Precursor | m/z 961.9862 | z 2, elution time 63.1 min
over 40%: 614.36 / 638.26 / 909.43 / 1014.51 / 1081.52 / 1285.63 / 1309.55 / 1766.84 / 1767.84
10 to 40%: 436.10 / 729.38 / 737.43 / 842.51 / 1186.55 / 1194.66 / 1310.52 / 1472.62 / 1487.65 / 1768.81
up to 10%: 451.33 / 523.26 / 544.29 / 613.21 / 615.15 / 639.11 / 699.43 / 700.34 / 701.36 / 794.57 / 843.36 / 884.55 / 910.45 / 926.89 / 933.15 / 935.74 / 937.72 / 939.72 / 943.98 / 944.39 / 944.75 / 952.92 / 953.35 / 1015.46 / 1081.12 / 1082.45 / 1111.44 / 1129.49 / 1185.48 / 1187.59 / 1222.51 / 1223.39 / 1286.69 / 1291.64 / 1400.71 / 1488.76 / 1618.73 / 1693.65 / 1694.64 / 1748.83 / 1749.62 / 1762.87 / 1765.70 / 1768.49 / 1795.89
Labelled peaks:
y1: 451.33
y2: 614.36
y3: 729.38
y4: 842.51
y6: 1014.51
y7: 1129.49
y8: 1186.55
y9: 1285.63
y10: 1400.71
y11: 1487.65
b1: 436.10
b2: 523.26
b3: 638.26
b4: 737.43
b6: 909.43
b8: 1081.52
b9: 1194.66
b10: 1309.55
b11: 1472.62
y7-18: 1111.44
b10-18: 1291.64
parent-18^2: 952.92
b3 M+1: 639.11
y4 M+1: 843.36
b6 M+1: 910.45
y6 M+1: 1015.46
b8 M+1: 1082.45
y8 M+1: 1187.59
y9 M+1: 1286.69
b10 M+1: 1310.52
y11 M+1: 1488.76
Peptide call: [TMTpro]-MSDVGDGDIDYK[TMTpro], confident, 99%
Elemental formula: C70[13C]14H133N15[15N]4O29S | Mass error: -0.5 ppm | Backbone bonds with an ion: 10 of 11 | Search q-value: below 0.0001 | Protein's organism: Streptomyces formicae | Stretches of unproven order: G7-D8

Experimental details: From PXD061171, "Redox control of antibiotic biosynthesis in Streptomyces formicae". Species of origin: Streptomyces formicae. Sample conditions: material: whole-cell biomass; medium: SFM agar; time: 5 days growth. The proteins had been digested by trypsin. MS instrument: Orbitrap Eclipse | fragmentation: CID. Fragments were measured at unit resolution, so match them within 0.5 m/z.